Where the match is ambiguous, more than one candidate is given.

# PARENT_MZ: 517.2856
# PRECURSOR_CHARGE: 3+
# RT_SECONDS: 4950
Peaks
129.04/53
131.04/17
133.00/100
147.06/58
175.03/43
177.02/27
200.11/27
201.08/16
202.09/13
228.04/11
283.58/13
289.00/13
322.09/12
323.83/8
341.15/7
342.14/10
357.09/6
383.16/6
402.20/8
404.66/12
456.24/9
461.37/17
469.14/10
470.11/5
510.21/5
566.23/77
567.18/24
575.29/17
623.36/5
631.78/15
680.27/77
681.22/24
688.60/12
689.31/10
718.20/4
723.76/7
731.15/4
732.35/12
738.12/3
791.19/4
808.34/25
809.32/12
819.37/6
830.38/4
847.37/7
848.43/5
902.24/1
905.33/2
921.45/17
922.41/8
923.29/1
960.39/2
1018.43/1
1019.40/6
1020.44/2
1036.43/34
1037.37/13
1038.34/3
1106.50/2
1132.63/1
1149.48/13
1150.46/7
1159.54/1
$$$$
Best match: CALQHKHSMLLLR
Chance of being right: 55%
Alternatives: another sequence or form (45%)
Measured neutral mass: 1548.835 Da
Peak annotations:
  147.06 a2
  175.03 y1 or b2
  228.04 b6 3+
  341.15 b6 2+
  383.16 y3-H2O
  566.23 b10-H2O 2+
  575.29 b10 2+
  631.78 b11 2+ or y10 2+
  688.60 y11 2+ or b12 2+
  723.76 y12 2+
  732.35 y6
  905.33 b8
  1018.43 b9-H2O
  1019.40 b9-NH3
  1020.44 b9-NH3 isotope
  1036.43 b9
  1037.37 b9 isotope
  1149.48 b10
  1150.46 b10 isotope

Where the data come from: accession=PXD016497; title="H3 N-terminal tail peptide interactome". Source organism: Xenopus laevis. Conditions of this sample: material: egg extract; extract: biotinylated H3.3 N-terminal tail peptide pull-down, streptavidin beads. Digestion was done with trypsin. MS/MS on Orbitrap Fusion, fragmentation by HCD. The fragment scans are low resolution (about ±0.5 m/z).